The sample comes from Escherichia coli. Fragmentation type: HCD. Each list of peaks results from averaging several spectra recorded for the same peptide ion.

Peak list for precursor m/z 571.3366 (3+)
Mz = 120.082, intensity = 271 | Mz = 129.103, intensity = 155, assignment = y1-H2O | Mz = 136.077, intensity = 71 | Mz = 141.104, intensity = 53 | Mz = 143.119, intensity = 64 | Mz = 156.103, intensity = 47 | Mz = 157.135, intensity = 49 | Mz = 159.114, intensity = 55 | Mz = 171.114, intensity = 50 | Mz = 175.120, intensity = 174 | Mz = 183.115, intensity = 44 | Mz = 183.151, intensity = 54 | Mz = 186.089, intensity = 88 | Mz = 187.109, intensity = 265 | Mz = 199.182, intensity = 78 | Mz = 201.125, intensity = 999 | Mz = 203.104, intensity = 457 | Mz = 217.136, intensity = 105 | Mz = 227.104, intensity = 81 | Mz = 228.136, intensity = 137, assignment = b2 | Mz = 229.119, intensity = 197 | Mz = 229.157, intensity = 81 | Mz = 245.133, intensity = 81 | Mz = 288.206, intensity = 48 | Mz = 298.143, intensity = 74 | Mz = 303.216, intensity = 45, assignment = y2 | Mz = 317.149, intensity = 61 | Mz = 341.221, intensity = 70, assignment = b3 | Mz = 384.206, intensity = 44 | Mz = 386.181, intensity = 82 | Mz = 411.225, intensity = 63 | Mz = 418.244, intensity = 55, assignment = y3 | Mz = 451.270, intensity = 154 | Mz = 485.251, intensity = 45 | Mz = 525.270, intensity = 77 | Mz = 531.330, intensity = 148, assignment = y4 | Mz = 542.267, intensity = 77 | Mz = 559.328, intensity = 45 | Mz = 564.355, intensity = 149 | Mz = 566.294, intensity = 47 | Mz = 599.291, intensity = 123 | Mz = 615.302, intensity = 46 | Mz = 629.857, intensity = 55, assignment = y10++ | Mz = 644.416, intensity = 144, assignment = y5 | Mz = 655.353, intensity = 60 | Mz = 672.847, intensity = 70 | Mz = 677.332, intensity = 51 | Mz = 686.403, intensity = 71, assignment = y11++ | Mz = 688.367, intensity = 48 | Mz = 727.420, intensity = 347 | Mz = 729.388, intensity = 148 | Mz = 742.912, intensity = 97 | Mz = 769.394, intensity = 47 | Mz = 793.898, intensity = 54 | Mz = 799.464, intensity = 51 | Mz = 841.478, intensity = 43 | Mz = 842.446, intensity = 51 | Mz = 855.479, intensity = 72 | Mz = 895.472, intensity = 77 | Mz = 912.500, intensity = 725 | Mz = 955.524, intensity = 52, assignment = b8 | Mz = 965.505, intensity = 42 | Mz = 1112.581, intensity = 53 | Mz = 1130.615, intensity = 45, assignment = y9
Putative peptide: (+43.01)-ALLLKEDEIIIDRK [strong, 90%]
Elemental formula: C76H134N20O24
Explained intensity: 13%
Backbone bonds with an ion: 9 of 13
Order taken from the database: A1-L2, E6-E8, R13-K14